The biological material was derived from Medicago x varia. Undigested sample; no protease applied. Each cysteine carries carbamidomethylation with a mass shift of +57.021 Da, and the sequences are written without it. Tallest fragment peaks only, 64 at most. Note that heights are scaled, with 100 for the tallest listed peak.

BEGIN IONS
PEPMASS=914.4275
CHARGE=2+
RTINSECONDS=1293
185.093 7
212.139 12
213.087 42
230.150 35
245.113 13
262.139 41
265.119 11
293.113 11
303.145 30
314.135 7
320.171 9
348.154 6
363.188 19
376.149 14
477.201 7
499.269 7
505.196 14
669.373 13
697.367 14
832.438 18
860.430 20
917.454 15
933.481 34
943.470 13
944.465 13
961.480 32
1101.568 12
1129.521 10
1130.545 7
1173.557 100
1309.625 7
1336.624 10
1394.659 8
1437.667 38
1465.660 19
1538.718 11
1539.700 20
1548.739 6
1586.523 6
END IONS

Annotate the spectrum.
y2 at 262.139 | y3 at 363.188 | b2 at 320.171 | b5 at 697.367 | b6 at 860.430 | b7 at 961.480 | b9 at 1173.557 | b10 at 1336.624 | b11 at 1465.660 | y2-NH3 at 245.113 | b2-NH3 at 303.145 | b7-H2O at 943.470 | a5 at 669.373 | a6 at 832.438 | a7 at 933.481 | a11 at 1437.667 | int(PD-CO) at 185.093 | int(TK-H2O) at 212.139 | int(PD) at 213.087 | int(TK) at 230.150 | int(TY) at 265.119 | int(YE) at 293.113 | int(TPD) at 314.135 | int(PDY) at 376.149 | int(YTPD) at 477.201 | int(PDYE) at 505.196 | b7-H2O iso1 at 944.465

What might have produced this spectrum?
YRLTYYTPDYETKD [0.99]